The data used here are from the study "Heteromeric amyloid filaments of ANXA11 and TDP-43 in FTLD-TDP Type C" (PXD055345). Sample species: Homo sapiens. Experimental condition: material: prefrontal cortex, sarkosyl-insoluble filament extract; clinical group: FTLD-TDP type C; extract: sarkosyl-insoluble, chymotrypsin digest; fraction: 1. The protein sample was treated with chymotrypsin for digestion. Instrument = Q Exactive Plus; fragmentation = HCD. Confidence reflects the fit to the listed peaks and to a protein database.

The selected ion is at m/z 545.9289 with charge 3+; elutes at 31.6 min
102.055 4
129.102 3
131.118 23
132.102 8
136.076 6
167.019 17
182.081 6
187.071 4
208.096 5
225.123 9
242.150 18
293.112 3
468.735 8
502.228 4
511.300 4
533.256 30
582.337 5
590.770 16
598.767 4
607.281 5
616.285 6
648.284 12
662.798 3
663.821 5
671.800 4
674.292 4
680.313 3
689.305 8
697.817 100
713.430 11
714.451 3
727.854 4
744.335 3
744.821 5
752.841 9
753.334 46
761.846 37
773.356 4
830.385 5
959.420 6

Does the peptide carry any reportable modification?
Negative.

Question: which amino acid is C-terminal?
Tyrosine, written Y.

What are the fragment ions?
y1 (182.081); y7++ (468.735); y8++ (533.256); y9++ (590.770); y10++ (648.284); y11++ (697.817); y12++ (761.846); b2 (242.150); b11++ (663.821); b12++ (727.854); y2-NH3 (293.112); y11-NH3++ (689.305); y12-H2O++ (752.841); y12-NH3++ (753.334); b2-NH3 (225.123); E immonium (102.055); Y immonium (136.076)

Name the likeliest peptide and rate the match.
LQVDDERRNAEQY - secure

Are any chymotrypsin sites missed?
1 (after L1).

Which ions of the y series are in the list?
y1, y7, y8, y9, y10, y11 and y12.

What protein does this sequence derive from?
Myosin-9 (MYH9, P35579), residues 1849 to 1861.

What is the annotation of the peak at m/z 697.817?
m/z 697.817 is y11++: the last 11 residues (VDDERRNAEQY), charge 2+.